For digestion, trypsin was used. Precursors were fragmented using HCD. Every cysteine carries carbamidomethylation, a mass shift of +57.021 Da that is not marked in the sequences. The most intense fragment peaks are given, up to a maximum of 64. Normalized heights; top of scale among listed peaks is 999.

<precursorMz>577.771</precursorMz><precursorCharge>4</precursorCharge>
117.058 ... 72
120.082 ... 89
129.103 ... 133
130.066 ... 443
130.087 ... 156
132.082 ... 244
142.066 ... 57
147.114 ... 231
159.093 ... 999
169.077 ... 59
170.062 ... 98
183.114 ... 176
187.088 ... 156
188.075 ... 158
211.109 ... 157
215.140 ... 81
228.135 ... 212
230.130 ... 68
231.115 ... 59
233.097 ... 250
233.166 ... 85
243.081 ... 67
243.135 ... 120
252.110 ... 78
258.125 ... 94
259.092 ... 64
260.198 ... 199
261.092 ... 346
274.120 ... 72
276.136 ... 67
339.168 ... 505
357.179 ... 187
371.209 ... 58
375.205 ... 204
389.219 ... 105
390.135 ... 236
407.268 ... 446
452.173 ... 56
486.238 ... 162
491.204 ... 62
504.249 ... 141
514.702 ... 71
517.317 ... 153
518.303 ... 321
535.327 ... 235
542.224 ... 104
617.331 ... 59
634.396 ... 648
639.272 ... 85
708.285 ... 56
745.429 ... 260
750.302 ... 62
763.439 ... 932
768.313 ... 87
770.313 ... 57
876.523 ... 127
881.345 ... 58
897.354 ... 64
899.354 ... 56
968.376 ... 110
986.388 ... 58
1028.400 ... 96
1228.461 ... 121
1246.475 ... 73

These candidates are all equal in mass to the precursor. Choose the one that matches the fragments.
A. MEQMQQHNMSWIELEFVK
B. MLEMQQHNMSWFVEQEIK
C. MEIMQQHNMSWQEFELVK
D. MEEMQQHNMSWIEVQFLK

D = MEEMQQHNMSWIEVQFLK.

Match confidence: 99%
Fragment matches: F immonium 120.08, y1-H2O 129.10, y1-NH3 130.09, y1 147.11, W immonium 159.09, internal-IE-CO 215.14, internal-VQ 228.14, a2 233.10, b2-H2O 243.08, internal-IE 243.14, internal-HN 252.11, internal-EE 259.09, y2 260.20, b2 261.09, internal-SW 274.12, internal-QF 276.14, internal-EVQ-H2O 339.17, internal-EVQ 357.18, internal-VQF 375.21, internal-QFL 389.22, b3 390.14, y3 407.27, internal-EVQF 504.25, b8 2+ 514.70, y4-H2O 517.32, y4-NH3 518.30, y4 535.33, y5 634.40, y6-H2O 745.43, y6 763.44, y7 876.52, b8 1028.40, b10-H2O 1228.46, b10 1246.48